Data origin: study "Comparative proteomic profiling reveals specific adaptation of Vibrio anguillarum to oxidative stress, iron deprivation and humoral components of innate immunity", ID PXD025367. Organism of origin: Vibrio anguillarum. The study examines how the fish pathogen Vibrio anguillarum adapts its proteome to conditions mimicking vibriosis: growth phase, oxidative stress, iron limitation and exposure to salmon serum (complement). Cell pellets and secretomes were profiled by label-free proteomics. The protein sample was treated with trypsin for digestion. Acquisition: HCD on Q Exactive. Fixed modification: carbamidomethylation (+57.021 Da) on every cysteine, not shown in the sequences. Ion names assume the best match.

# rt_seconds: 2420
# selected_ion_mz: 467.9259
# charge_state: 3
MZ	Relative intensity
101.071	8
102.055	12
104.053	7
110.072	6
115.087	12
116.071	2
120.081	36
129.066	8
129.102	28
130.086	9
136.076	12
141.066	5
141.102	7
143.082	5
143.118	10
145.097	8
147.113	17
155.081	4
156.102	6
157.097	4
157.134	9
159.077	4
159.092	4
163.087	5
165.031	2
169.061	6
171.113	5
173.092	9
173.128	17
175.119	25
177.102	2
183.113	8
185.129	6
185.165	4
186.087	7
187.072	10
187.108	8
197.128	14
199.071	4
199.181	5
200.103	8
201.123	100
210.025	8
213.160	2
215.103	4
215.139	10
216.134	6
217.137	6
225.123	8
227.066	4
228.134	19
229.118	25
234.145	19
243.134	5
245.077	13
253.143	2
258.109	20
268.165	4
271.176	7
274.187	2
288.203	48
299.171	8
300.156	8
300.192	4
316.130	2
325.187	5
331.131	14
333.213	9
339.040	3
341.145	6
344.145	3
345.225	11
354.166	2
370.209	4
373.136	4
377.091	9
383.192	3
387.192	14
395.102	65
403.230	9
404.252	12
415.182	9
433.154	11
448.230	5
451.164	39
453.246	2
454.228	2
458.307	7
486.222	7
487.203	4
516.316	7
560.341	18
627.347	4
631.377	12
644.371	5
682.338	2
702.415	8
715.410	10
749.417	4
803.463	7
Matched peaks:
* 147.113 = y1
* 234.145 = y2
* 333.213 = y3
* 404.252 = y4
* 560.341 = y6
* 631.377 = y7
* 702.415 = y8
* 803.463 = y9
* 229.118 = b2
* 300.156 = b3
* 415.182 = b4
* 486.222 = b5
* 129.102 = y1-H2O
* 130.086 = y1-NH3
* 216.134 = y2-H2O
* 682.338 = b7-H2O
* 201.123 = a2
* 200.103 = AAG internal
* 228.134 = AGV internal
* 258.109 = ADA internal
* 299.171 = AAGV internal
Likeliest peptide: DIADAITAAGVAVSK
Match probability: 99%
Modified residues: none
Monoisotopic mass: 1400.7511 Da
Share of listed intensity explained: 34%
Backbone bonds with an ion: 12 of 14
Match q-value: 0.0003
Source protein: Large ribosomal subunit protein bL9 (rplI, A0A191W131)
Position in protein: 98-112
Taxon: Vibrio anguillarum
Precursor neutral mass: 1400.756 Da
Order not shown by the fragments: D1-I2, G10-V11